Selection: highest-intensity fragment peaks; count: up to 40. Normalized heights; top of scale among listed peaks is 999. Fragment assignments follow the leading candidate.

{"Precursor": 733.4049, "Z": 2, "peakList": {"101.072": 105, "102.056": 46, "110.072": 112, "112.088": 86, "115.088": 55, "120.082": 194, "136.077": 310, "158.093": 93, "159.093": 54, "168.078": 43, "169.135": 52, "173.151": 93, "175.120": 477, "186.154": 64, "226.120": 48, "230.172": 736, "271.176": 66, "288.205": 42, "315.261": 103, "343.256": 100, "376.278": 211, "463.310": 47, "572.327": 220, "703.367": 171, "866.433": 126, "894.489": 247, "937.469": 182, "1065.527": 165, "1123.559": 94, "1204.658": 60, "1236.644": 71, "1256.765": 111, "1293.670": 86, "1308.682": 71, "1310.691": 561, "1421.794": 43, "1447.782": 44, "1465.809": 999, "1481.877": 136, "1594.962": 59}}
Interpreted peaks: 175.120 [y1], 288.205 [y2], 894.489 [y7], 1123.559 [y9], 343.256 [b1], 572.327 [b3], 703.367 [b4], 866.433 [b5], 937.469 [b6], 1065.527 [b7], 158.093 [y1-NH3], 271.176 [y2-NH3], 315.261 [a1], 1465.809 [prec], 101.072 [Q immonium], 112.088 [R-NH3 immonium], 136.077 [Y immonium], 230.172 [cleaved tag]
Potential peptides:
#1 (tmt)-INDMYAQILR (0.99)
Mods: a TMT 6/10/11-plex tag on the N-terminus
Chemical formula: C62[13C]4H109N16[15N]O18S
Calculated monoisotopic mass: 1464.7962 Da
Mass error: -0.6 ppm
Intensity explained: 66%
Bonds covered: 8 of 9
From protein: RNA polymerase sigma-54 factor (rpoN, P28615)
Location: 316-325
Protein's organism: Cupriavidus necator
Residues the ladder does not order: N2-D3

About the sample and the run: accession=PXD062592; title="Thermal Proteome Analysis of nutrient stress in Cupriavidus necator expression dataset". The specimen is from Cupriavidus necator H16. Experimental condition: strain: H16; material: cells. Enzyme used for proteolysis: trypsin. What were the spectra measured on? Q Exactive. Where isotope peaks gave a fragment's charge, it was converted to its singly charged m/z.